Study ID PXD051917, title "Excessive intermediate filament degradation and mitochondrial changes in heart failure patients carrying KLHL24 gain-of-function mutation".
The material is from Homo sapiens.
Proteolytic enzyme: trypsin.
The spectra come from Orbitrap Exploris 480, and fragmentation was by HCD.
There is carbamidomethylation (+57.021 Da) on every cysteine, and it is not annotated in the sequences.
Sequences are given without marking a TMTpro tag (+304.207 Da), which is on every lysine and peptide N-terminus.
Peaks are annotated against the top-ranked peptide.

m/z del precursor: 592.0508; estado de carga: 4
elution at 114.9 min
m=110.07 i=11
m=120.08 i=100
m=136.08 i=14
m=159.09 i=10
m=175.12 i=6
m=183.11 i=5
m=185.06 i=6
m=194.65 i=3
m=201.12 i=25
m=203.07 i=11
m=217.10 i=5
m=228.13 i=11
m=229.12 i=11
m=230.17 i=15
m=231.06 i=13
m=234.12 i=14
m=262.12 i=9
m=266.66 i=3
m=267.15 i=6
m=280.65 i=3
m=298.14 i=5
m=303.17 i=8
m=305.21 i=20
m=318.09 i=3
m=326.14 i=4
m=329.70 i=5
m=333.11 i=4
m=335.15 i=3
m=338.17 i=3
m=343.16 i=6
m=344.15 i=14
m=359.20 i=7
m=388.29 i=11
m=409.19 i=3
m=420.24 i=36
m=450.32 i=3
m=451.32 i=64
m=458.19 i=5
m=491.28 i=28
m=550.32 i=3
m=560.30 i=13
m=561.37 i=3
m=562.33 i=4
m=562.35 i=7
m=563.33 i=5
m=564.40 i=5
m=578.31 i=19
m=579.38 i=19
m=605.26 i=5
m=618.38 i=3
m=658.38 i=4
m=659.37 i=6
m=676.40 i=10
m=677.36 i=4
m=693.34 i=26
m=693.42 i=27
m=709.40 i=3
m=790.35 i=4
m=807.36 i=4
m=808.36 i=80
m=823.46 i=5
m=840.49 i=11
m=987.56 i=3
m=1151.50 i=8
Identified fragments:
  120.08 imm(F)
  185.06 internal SD-18
  201.12 internal DL-28
  203.07 internal SD
  228.13 internal LN
  229.12 internal DL
  231.06 internal DD
  234.12 internal NF-28
  262.12 internal NF
  305.21 intact tag
  318.09 internal SDD
  343.16 internal DLN
  344.15 internal DDL
  409.19 internal NFF
  420.24 b(1)
  451.32 y(1)
  458.19 internal DDLN
  491.28 b(2)
  550.32 a(3)
  560.30 b(3)-18
  561.37 y(2)-18
  562.35 y(2)-17
  578.31 b(3)
  579.38 y(2)
  676.40 y(3)-17
  693.34 b(4)
  693.42 y(3)
  790.35 b(5)-18
  808.36 b(5)
  823.46 y(4)-17
  840.49 y(4)
  987.56 y(5)
  1151.50 b(8)
ID: DASDDLDDLNFFNQK
Probability correct: 99%
Modifications: only the fixed ones | Formula: C91[13C]14H159N21[15N]4O36 | Theoretical neutral mass: 2364.1731 Da | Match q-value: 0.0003 | From protein: Eukaryotic translation initiation factor 2 subunit 2 (EIF2S2, P20042) | Stretches of unproven order: L6-D8, L9-N10